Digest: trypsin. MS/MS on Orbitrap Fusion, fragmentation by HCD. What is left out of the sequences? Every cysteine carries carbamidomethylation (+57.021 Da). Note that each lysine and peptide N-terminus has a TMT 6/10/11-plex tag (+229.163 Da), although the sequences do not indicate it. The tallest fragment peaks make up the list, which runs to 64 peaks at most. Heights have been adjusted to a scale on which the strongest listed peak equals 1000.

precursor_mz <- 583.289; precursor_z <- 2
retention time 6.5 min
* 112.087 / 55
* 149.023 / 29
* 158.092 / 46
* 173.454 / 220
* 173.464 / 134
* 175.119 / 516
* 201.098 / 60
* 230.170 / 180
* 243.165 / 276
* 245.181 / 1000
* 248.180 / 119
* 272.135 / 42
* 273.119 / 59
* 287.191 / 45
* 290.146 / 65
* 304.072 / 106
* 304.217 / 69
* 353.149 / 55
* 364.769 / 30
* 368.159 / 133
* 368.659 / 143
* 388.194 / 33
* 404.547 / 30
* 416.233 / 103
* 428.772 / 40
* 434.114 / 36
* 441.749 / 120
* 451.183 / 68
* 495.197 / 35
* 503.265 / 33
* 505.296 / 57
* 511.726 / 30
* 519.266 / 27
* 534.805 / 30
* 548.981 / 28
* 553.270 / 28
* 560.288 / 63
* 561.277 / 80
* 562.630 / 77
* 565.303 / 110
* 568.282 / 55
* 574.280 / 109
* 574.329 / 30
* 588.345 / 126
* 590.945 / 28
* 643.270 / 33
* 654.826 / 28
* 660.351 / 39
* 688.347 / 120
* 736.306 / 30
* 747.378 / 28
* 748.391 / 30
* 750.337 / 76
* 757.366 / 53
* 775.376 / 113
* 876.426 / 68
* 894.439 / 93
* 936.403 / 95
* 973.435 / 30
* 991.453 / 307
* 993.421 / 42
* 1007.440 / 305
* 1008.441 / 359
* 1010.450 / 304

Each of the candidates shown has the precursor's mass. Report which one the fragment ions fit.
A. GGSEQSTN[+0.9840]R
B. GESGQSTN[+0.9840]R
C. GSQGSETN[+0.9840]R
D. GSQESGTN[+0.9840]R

B = GESGQSTN[+0.9840]R.

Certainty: 99%
Peak labels: y1+ at 175.119, y2+ at 290.146, y7+ at 750.337, b1+ at 287.191, b2+ at 416.233, b3+ at 503.265, b4+ at 560.288, b5+ at 688.347, b6+ at 775.376, b7+ at 876.426, b8+ at 991.453, y1-NH3+ at 158.092, y2-H2O+ at 272.135, y2-NH3+ at 273.119, b6-H2O+ at 757.366, b8-H2O+ at 973.435, a5+ at 660.351, a6+ at 747.378, precursor-H2O++ at 574.280, R-NH3 immonium at 112.087, cleaved tag at 230.170